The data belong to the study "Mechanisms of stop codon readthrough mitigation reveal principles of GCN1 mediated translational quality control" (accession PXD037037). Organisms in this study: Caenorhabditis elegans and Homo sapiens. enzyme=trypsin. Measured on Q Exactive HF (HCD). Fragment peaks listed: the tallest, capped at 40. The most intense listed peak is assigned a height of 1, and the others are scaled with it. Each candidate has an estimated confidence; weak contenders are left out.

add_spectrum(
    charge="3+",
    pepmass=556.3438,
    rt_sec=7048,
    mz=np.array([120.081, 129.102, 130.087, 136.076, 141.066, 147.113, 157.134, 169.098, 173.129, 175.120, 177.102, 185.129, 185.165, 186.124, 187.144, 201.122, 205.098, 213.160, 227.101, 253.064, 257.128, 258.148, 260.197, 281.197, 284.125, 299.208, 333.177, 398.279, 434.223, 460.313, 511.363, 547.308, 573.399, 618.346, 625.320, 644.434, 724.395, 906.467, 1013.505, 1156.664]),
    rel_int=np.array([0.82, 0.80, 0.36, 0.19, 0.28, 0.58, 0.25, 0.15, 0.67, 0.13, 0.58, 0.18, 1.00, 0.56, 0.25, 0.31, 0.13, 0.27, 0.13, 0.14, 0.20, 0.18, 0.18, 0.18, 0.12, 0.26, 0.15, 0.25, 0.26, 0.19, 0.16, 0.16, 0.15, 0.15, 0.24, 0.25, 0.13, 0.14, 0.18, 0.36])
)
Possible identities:
  LVGKIPADTQAISLIK, 0.99
Modified residues: none
Formula: C76H135N19O22
Explained intensity: 44%
From protein: Probable glycerol-3-phosphate dehydrogenase 2 (gpdh-2, P34517)
Protein positions: 138-153
Observed mass: 1666.010 Da
Order taken from the database: L1-V2, G3-K4, P6-Q10
Labelled peaks: 147.11 y1, 260.20 y2, 187.14 y3(2+), 460.31 y4, 573.40 y5, 644.43 y6, 1156.66 y11, 213.16 b2, 398.28 b4, 511.36 b5, 129.10 y1-18, 130.09 y1-17, 185.17 a2, 284.13 internal-PAD, 299.21 internal-GKI